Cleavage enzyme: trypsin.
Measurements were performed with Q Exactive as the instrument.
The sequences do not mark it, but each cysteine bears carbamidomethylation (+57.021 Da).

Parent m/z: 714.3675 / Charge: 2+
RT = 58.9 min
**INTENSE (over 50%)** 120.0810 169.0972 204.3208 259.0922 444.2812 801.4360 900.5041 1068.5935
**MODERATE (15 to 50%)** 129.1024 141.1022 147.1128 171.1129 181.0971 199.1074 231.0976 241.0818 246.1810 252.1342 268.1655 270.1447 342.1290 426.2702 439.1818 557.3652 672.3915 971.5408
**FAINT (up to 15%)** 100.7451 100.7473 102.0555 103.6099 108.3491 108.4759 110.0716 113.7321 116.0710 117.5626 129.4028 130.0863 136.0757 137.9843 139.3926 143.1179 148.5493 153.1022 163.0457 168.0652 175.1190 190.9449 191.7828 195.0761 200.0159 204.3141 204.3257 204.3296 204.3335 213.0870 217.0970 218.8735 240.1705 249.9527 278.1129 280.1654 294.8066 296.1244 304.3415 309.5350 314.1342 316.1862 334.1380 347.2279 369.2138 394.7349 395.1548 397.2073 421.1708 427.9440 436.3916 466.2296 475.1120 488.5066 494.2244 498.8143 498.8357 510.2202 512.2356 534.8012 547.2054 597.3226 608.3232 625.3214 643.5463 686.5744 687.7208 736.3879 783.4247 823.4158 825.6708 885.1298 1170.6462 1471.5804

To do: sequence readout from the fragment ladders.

The precursor m/z of 714.3675 at charge 2+ translates to a neutral mass of 1426.720 Da.

Reading from the C-terminal end, the y series starts at water plus a proton (19.018):
y1 147.1128: +128.0950 = K
y2 246.1810: +99.0682 = V
y3 347.2279: +101.0469 = T
y4 444.2812: +97.0533 = P
y5 557.3652: +113.0840 = L/I
y6 672.3915: +115.0263 = D
y7 801.4360: +129.0445 = E
y8 900.5041: +99.0681 = V
y9 971.5408: +71.0367 = A
y10 1068.5935: +97.0527 = P
Subtract the last y ion from the whole peptide (MH+): 359.13 = a gap, left open

So far the sequence reads <359.13>PAVEDLPTVK, with masses in place of the unread parts. Each L may be isoleucine.

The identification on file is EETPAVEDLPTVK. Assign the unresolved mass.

359.13: EET, 359.133 by calculation
Peptide mass: 1426.719 Da (calculated).

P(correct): 99%
Fragment annotation: 147.11 = y1, 246.18 = y2, 347.23 = y3, 444.28 = y4, 557.37 = y5, 672.39 = y6, 801.44 = y7, 900.50 = y8, 971.54 = y9, 1068.59 = y10, 534.80 = y10^2, 259.09 = b2, 129.10 = y1-H2O, 130.09 = y1-NH3, 426.27 = y4-H2O, 783.42 = y7-H2O, 241.08 = b2-H2O, 342.13 = b3-H2O, 439.18 = b4-H2O, 510.22 = b5-H2O, 102.06 = a1, 231.10 = a2, 141.10 = internal PA-CO, 143.12 = internal AV-CO, 169.10 = internal PA, 171.11 = internal AV, 181.10 = internal TP-H2O, 199.11 = internal TP, 252.13 = internal TPA-H2O, 268.17 = internal PAV, 270.14 = internal TPA, 369.21 = internal TPAV, 397.21 = internal PAVE, 512.24 = internal PAVED, 625.32 = internal PAVEDL